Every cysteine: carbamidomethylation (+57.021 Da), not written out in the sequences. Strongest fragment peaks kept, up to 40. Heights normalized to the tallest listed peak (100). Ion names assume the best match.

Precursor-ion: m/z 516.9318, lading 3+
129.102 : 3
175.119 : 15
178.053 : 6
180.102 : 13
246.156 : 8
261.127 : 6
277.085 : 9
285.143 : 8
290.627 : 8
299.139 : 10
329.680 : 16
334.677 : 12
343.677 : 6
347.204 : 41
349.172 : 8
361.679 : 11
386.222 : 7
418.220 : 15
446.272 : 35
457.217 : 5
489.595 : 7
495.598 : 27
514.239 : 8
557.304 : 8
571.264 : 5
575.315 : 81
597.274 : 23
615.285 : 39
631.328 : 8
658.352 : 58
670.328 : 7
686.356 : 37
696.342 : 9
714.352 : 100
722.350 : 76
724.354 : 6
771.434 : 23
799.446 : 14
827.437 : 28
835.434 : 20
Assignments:
175.119 → y1
246.156 → y2
261.127 → internal IM[Oxidation]
277.085 → internal M[Oxidation]E
299.139 → b6-H2O^2
329.680 → y6-CH4SO^2
347.204 → y3
361.679 → y6^2
386.222 → y7-CH4SO^2
418.220 → y7^2
446.272 → y4
457.217 → b4
495.598 → precursor-CH4SO^3
514.239 → b5
557.304 → y5-H2O
575.315 → y5
597.274 → b6-H2O
615.285 → b6
658.352 → y6-CH4SO
686.356 → a7
696.342 → b7-H2O
714.352 → b7
722.350 → y6
771.434 → y7-CH4SO
799.446 → a8
827.437 → b8
835.434 → y7
Interpretation: GRDQGTVIM[Oxidation]EVTAR (secure)
Chemical formula: C62H109N21O23S | Calculated monoisotopic mass: 1547.7726 Da | Precursor mass error: +0.6 ppm | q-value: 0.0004 | Precursor neutral mass: 1547.774 Da | Order taken from the database: G1-Q4

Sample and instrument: The sample originates from Xenopus laevis. Protein digestion was performed with trypsin. Instrument | Q Exactive.